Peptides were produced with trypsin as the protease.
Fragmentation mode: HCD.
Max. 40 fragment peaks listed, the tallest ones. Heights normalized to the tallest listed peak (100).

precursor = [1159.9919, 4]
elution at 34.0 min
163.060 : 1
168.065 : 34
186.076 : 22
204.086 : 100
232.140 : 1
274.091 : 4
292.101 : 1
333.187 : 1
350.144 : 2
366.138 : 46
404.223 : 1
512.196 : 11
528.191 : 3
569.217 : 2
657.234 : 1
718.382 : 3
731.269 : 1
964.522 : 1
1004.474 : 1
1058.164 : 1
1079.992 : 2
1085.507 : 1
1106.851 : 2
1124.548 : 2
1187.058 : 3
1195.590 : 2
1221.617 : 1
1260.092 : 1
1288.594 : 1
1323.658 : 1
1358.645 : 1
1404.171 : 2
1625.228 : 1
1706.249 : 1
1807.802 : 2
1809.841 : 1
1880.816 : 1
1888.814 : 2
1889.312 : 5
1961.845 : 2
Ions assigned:
m/z 168.065: HexNAc-2H2O oxonium
m/z 186.076: HexNAc-H2O oxonium
m/z 204.086: HexNAc oxonium
m/z 232.140: y2
m/z 274.091: NeuAc-H2O oxonium
m/z 292.101: NeuAc oxonium
m/z 333.187: y3
m/z 366.138: HexHexNAc oxonium
m/z 404.223: y4
m/z 512.196: HexHexNAcFuc oxonium
m/z 528.191: Hex2HexNAc oxonium
m/z 657.234: HexHexNAcNeuAc oxonium
m/z 718.382: y7
m/z 964.522: y9
m/z 1124.548: y10
m/z 1187.058: Y1 2+
m/z 1195.590: y11
m/z 1260.092: Y1+Fuc 2+
m/z 1288.594: Y2 2+
m/z 1358.645: y12
Candidate: ITPNNN[Glycan:HexNAc6Hex5Fuc1NeuAc1]GTYAC[Carbamidomethyl]FVSNLATGR via the M+1 peak 90%
Modifications: an N-glycan of composition HexNAc6Hex5Fuc1NeuAc1 on N6 and carbamidomethylation on C11 | Chemical formula: C187H299N35O98S | Calculated monoisotopic mass: 4634.9210 Da | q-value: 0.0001 | Residues the ladder does not order: I1-T8, F12-V13, S14-L16, G19-R20